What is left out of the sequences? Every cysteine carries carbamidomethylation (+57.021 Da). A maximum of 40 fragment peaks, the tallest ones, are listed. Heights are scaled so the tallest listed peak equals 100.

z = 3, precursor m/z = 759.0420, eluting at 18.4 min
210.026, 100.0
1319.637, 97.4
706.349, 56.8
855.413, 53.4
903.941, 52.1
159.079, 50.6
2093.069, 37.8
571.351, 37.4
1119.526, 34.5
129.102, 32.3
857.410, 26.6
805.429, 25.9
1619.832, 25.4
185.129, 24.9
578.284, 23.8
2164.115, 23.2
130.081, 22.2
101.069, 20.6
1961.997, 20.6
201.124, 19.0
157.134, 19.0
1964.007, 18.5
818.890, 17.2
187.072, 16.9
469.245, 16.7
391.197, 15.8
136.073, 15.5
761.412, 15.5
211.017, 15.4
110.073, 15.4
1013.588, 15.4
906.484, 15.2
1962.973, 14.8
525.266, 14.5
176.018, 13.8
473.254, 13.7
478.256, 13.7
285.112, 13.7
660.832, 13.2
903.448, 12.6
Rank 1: DAQGGEVTVVTVGGEDSEKELR (tentative)
Observed mass: 2274.104 Da
Assignments: Imm-Q = 101.069, a2 = 159.079, b2 = 187.072, y6 = 761.412, b9 = 857.410, y10 = 1119.526, y12 = 1319.637

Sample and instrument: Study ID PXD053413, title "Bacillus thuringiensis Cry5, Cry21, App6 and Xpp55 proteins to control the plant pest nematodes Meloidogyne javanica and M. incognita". Derived from Bacillus thuringiensis. Digestion of the proteins employed trypsin. Measured on TripleTOF 6600.